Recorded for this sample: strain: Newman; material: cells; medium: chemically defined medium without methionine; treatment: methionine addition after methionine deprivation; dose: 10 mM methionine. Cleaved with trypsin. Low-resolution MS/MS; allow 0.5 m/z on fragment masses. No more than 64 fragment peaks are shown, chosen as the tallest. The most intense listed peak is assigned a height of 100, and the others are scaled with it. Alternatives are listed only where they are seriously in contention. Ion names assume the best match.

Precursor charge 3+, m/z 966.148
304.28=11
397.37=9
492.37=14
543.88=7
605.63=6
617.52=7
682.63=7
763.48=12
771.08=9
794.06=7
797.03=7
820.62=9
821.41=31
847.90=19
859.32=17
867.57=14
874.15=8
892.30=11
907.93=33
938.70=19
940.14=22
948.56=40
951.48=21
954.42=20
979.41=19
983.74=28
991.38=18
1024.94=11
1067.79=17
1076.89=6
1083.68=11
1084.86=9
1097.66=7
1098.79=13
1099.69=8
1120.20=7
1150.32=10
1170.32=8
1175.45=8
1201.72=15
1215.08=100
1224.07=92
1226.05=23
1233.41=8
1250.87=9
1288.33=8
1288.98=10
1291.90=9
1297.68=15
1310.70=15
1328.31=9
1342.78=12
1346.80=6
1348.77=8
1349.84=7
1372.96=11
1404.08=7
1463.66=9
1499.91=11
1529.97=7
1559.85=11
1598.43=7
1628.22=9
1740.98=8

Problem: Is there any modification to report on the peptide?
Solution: Yes. What should be reported: a heavy SILAC label on K27.

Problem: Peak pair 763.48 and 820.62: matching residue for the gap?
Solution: Difference 57.14, in line with glycine (G) (residue mass 57.02).

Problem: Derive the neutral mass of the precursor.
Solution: The expression (m/z − 1.00728) × 3 evaluates to 2895.422 Da.

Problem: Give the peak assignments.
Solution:
397.37 y3
763.48 y7
820.62 y8
983.74 y9
492.37 y9^2+
1098.79 y10
1499.91 y13
794.06 y14^2+
907.93 y17^2+
1175.45 y22^2+
1224.07 y23^2+
1346.80 y25^2+
304.28 b3
605.63 b6
1083.68 b10
1310.70 b13
1067.79 b20^2+
1250.87 b24^2+
1288.33 y24-H2O^2+
948.56 b18-H2O^2+
1215.08 y23-H2O^2+ or y23-NH3^2+
1084.86 b10 isotope
1099.69 y10 isotope

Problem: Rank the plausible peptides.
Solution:
* GFVFPGSDIYGGLSNTWDYGPLGVELK(+8) (high)

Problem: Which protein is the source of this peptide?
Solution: Glycine--tRNA ligase (glyQS, A6QHA8), residues 16 to 42.